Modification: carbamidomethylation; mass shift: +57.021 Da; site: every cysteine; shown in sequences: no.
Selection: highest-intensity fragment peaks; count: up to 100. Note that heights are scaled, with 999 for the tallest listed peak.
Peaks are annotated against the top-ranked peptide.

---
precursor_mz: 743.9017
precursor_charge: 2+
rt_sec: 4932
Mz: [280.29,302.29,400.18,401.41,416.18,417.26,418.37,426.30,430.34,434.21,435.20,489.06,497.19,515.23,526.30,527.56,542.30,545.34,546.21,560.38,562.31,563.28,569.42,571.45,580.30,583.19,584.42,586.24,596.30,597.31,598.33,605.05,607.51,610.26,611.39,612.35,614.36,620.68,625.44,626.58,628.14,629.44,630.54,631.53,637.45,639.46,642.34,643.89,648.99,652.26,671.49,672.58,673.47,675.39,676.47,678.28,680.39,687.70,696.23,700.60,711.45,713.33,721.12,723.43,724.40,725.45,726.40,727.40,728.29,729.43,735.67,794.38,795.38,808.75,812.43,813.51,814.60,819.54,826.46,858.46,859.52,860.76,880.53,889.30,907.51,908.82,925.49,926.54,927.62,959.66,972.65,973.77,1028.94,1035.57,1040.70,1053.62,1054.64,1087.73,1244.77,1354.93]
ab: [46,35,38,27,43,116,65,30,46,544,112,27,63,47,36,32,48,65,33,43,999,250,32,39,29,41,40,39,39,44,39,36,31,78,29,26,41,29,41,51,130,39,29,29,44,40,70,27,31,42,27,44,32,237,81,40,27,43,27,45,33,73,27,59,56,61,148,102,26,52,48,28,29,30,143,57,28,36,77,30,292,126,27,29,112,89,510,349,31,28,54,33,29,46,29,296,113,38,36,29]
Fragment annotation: 400.18 = b4, 416.18 = y4-H2O, 417.26 = y4-NH3, 434.21 = y4, 435.20 = y4 M+1, 497.19 = b5-H2O, 515.23 = b5, 562.31 = y5, 563.28 = y5 M+1, 610.26 = b6-H2O, 628.14 = y12-H2O^2 or b6, 675.39 = y6, 676.47 = y6 M+1, 723.43 = b7-H2O, 729.43 = y7-NH3, 794.38 = b8-H2O, 795.38 = b8-NH3, 812.43 = b8, 813.51 = b8 M+1, 859.52 = y8, 907.51 = b9-H2O, 925.49 = b9, 926.54 = b9 M+1, 972.65 = y9, 973.77 = y9 M+1, 1035.57 = b10-H2O, 1053.62 = b10, 1054.64 = b10 M+1
Best match: VDGQDLLALKPGFN
Chance of being right: 0.99
Precursor error: +4.1 ppm
Cleavages seen: 6 of 13
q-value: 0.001
Species: Myxococcus xanthus
Precursor neutral mass: 1485.789 Da
Termini: one end was not made by the enzyme
Residues the ladder does not order: V1-Q4, L7-A8, P11-N14

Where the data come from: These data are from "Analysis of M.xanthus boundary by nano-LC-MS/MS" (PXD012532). Biological source: Myxococcus xanthus DK 1622. Sample details: strain: DK1622; material: colony cells from interaction zone; medium: CTT agar (1.5%); pairing: wild type with wild type (non-boundary); genotype: wild type. Enzymatic digestion was performed using trypsin. Instrument and fragmentation method: LTQ Orbitrap Velos, CID. Fragment tolerance: 0.5 m/z.